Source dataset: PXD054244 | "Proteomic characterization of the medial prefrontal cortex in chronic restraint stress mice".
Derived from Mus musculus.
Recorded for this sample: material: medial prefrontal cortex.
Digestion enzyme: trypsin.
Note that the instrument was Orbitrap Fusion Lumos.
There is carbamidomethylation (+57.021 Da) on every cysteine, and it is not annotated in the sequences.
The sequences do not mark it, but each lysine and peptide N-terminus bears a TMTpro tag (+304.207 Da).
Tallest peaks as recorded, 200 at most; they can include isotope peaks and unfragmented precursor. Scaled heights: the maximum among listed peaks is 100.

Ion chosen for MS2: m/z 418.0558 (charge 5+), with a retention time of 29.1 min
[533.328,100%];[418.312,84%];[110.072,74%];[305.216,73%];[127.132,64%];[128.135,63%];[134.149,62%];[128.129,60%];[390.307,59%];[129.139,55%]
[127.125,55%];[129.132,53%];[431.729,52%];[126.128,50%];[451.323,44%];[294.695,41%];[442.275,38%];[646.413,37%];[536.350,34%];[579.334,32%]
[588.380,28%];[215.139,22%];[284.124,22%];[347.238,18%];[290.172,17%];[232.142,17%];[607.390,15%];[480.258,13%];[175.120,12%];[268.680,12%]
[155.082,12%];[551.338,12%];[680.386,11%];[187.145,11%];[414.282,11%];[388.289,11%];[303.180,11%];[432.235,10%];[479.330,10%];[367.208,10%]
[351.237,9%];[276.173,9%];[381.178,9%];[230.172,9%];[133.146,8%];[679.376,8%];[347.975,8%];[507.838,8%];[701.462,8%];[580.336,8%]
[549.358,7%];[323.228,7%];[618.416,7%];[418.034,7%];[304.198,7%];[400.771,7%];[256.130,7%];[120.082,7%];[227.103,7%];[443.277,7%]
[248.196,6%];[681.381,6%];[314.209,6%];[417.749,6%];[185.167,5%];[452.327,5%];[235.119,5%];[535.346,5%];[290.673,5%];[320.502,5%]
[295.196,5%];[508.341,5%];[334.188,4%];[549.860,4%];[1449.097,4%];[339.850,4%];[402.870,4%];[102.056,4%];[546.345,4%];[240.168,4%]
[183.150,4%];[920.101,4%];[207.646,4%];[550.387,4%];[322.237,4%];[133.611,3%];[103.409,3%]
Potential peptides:
1. HHPGEPLTLVIHK	99%
Mass error: +3.9 ppm
Intensity explained: 61%
Bonds covered: 11 of 12
Species: Mus musculus
Precursor neutral mass: 2085.243 Da
Residues the ladder does not order: P3-G4
Explained peaks: imm E at 102.056; imm H at 110.072; reporter at 126.128; reporter at 127.125; reporter at 127.132; reporter at 128.129; reporter at 128.135; reporter at 129.132; reporter at 129.139; reporter at 133.146; reporter at 134.149; PGE internal at 284.124; b2^2 at 290.172; b2^2 iso1 at 290.673; y2^2 at 294.695; y2^2 iso1 at 295.196; y5^3 at 305.216; TLV internal at 314.209; b6^3 at 320.502; y3^2 at 351.237; b4^2 at 367.208; PGEP internal at 381.178; y4^2 at 400.771; a1 at 414.282; b5^2 at 431.729; b5^2 iso1 at 432.235; b1 at 442.275; b1 iso1 at 443.277; y1 at 451.323; y1 iso1 at 452.327; b6^2 at 480.258; y6^2 at 507.838; y6^2 iso1 at 508.341; a2 at 551.338; b2 at 579.334; b2 iso1 at 580.336; y2 at 588.380; y3 at 701.462